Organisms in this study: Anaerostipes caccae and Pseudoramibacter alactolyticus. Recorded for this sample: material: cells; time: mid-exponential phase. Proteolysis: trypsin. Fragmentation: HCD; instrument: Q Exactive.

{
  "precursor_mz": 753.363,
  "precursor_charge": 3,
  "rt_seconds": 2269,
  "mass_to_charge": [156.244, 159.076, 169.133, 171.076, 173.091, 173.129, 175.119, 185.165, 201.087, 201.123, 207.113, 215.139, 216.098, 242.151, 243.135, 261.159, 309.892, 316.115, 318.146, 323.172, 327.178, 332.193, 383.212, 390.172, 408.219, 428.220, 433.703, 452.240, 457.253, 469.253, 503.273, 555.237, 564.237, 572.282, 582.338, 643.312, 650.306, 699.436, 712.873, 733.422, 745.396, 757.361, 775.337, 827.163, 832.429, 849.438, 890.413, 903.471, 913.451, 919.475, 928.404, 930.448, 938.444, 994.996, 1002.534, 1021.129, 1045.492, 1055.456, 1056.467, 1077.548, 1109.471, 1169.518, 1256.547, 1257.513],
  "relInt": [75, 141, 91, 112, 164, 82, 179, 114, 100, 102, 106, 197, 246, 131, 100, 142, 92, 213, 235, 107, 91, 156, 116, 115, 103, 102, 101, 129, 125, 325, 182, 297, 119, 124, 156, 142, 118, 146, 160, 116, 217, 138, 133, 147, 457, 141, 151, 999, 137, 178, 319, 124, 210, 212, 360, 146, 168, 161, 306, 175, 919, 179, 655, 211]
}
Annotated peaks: y3 +GGK 261.159, y4 +A 332.193, y5 +H 469.253, y6 +I 582.338, y7 +Y 745.396, y8 +S 832.429, y9 +A 903.471, y9 2+ 452.240, y10 +V 1002.534, b4 503.273, b5 +M(ox) 650.306, b6 2+ +E 390.172, b7 2+ +S 433.703, b10 +ADG 1109.471, b10 2+ 555.237, b11 +F 1256.547, b20 2+ 1056.467, b4-H2O 2+ 243.135, internal SA 159.076
ID: RFAQM(ox)ESADGFVASYIHAGGK, 99%
Mods: oxidation on M5; Molecular formula: C99H148N28O31S; Share of listed intensity explained: 47%; From protein: Elongation factor Ts (tsf, B0MDL8); Residues: 144-164; Taxon: Anaerostipes caccae; Measured neutral mass: 2257.067 Da; Order not shown by the fragments: R1-Q4, A8-G10